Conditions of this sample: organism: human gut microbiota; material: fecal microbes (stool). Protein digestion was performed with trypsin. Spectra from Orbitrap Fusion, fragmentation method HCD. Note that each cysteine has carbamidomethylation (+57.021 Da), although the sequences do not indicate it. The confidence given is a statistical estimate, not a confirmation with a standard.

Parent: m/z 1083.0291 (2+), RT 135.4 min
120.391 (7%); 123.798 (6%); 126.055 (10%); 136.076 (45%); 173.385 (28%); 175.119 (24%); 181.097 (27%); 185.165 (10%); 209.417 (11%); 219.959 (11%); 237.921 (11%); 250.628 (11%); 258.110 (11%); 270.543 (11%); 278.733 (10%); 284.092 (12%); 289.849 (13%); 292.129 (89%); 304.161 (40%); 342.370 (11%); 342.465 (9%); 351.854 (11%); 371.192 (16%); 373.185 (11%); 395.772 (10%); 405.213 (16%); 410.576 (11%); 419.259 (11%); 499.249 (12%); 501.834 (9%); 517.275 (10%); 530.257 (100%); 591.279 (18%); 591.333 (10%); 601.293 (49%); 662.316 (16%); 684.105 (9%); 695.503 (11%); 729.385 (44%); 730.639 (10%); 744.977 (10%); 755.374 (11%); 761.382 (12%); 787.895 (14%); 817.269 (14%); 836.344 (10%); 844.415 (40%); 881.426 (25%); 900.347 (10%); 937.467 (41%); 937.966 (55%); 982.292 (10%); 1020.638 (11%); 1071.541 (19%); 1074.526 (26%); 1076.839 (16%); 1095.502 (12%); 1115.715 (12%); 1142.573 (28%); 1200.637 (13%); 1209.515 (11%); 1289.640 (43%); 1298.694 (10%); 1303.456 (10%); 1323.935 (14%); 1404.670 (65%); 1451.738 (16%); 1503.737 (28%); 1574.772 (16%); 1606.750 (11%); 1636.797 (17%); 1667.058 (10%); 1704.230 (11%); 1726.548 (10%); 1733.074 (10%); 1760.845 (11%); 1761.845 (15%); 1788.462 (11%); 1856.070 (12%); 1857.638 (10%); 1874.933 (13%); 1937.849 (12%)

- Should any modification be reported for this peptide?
  None to report.

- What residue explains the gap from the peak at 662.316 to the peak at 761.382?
  The gap comes to 99.066. The residue that fits is valine (V), residue mass 99.068.

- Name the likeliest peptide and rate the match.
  {"YQLGEAVDFANIDKAPEER": 0.99}

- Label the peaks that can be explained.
  136.076 is imm. Y; 175.119 is y1; 258.110 is int. GEA; 292.129 is b2; 304.161 is y2; 371.192 is int. LGEA; 405.213 is b3; 530.257 is y4; 591.279 is b5; 601.293 is y5; 662.316 is b6; 729.385 is y6; 761.382 is b7; 787.895 is y14++; 844.415 is y7; 937.467 is y17++; 937.966 is y17++ isotope; 1071.541 is y9; 1074.526 is precursor-NH3++; 1142.573 is y10; 1289.640 is y11; 1404.670 is y12; 1503.737 is y13; 1574.772 is y14; 1760.845 is y16; 1761.845 is y16 isotope

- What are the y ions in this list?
  y1, y2, y4, y5, y6, y7, y9, y10, y11, y12, y13, y14, y16 and y17.

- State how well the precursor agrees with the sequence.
  Theoretical m/z = 1083.0291, thus error = 0.0 ppm.

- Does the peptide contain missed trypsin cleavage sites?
  No cut occurred after K14, so the count is 1.

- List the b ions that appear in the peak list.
  b2, b3, b5, b6 and b7.